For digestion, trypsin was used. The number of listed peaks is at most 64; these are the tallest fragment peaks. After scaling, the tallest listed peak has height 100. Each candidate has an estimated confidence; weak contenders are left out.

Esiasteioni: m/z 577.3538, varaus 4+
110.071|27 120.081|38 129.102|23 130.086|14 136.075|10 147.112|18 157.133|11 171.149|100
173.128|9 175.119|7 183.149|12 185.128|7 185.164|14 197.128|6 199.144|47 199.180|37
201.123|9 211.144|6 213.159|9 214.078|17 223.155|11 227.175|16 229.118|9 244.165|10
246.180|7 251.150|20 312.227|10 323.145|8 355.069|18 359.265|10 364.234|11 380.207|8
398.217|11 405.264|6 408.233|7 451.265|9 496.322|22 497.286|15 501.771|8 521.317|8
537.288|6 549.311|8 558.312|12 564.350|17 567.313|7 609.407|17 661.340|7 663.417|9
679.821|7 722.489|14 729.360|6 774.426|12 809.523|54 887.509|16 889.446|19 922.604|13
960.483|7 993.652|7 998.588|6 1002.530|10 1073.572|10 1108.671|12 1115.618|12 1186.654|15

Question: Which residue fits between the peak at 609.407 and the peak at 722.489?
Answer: The gap is 113.082, which matches leucine or isoleucine (L/I), residue mass 113.084.

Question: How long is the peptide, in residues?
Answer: Length: 22 residues.

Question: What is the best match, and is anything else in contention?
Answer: VVIIANHPLGALDALSLIHLVK (0.99)

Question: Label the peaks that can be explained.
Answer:
ion	m/z
imm H	110.071
y1-H2O	129.102
y1-NH3	130.086
y1	147.112
a2	171.149
b2	199.144
y2	246.180
b3	312.227
internal-ANH	323.145
y3	359.265
internal-LIH	364.234
y7²⁺	405.264
internal-SLIH	451.265
y4	496.322
internal-PLGALD	567.313
y5	609.407
y6	722.489
y7	809.523
y8	922.604
y9	993.652
y10	1108.671

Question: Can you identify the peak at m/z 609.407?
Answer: m/z 609.407 represents y5, namely the last 5 residues (IHLVK), charge 1+.

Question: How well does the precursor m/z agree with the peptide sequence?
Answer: The theoretical m/z is 577.3544, which gives an error of -1.1 ppm.